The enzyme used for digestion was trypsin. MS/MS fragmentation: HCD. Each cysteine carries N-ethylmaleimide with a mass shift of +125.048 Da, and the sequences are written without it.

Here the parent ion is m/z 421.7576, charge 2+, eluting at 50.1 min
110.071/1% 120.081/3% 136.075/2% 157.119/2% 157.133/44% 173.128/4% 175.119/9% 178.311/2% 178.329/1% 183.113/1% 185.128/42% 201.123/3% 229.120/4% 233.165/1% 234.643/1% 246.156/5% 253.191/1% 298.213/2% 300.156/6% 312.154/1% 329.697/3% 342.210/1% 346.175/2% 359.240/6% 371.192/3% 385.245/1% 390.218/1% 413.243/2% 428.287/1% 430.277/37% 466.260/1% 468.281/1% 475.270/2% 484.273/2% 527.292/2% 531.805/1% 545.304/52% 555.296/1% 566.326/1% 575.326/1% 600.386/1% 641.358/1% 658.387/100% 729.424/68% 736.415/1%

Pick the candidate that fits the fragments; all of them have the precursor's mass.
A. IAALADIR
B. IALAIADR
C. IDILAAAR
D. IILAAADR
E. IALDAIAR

E
A count of matched b and y ions gives 5 for A, 7 for B, 4 for C, 2 for D and 12 for E.

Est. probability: 0.99
Fragment annotation: a2 157.133 | y1 175.119 | b2 185.128 | int. LD-CO 201.123 | int. LD 229.120 | y2 246.156 | b3 298.213 | int. ALD 300.156 | y6^2 329.697 | y3-NH3 342.210 | y3 359.240 | int. ALDA 371.192 | a4 385.245 | b4 413.243 | y4 430.277 | b5 484.273 | y5-H2O 527.292 | y5 545.304 | y6-NH3 641.358 | y6 658.387 | y7 729.424